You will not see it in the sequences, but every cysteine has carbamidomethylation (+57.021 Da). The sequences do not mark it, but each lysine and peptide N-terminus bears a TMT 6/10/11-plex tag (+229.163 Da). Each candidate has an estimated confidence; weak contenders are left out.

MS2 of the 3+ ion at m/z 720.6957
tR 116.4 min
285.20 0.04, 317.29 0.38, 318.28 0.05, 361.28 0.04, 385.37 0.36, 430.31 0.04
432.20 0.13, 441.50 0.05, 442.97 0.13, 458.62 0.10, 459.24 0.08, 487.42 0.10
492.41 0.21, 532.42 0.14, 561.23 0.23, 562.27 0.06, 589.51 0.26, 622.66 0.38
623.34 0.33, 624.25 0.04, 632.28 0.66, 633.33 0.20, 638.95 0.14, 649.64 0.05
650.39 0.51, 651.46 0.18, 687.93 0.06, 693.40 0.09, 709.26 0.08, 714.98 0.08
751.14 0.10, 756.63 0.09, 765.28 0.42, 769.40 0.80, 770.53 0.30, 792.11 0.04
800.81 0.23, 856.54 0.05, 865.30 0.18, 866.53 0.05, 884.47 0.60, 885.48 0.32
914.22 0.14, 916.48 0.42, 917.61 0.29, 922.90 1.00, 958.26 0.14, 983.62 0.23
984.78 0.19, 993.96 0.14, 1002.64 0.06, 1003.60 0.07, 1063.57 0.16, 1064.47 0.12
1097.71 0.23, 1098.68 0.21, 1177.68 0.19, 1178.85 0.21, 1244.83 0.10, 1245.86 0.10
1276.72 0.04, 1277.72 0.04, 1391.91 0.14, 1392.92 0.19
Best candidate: SLGYAYVNFFHAEDAAR, 0.99
Modified residues: only the fixed ones | Precursor error: +0.6 ppm | Intensity explained: 81% | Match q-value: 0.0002 | Species: Paratrimastix pyriformis | Measured neutral mass: 2159.065 Da | Order not fixed by the main ion series: S1-L2, D14-A15
Peak assignments: y16++ or b14++ = 922.90; y7+ = 769.40; y6+ = 632.28; b6+ = 884.47; b4+ = 650.39; y8+ = 916.48; b11++ = 765.28; b9++ = 622.66; y3+ or b1+ = 317.29; y7++ = 385.37; b6+ isotope = 885.48; y7+ isotope = 770.53; y8+ isotope = 917.61; y10++ = 589.51; b7+ = 983.62; y5+ = 561.23; b12++ = 800.81; b8+ = 1097.71; b7++ = 492.41; y6+ isotope = 633.33; y10+ = 1177.68; b13++ = 865.30; b4+ isotope = 651.46; y9+ = 1063.57; b16++ = 993.96; b10+ = 1391.91; b15++ = 958.26; y9++ = 532.42; y11++ = 638.95; b6++ = 442.97; y4+ = 432.20; y9+ isotope = 1064.47; y8++ = 458.62; b3+ = 487.42; b9+ = 1244.83; precursor-H2O+++ = 714.98; y5+ isotope = 562.27; b2+ = 430.31; b5++ = 361.28; y11+ = 1276.72

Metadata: The sample was obtained from Paratrimastix pyriformis. Sample details: material: cells; tmt channels: differential centrifugation subcellular fractions (LOPIT). Protease used: trypsin. The spectra come from Orbitrap Fusion, and fragmentation was by CID. Fragment tolerance: 0.5 m/z.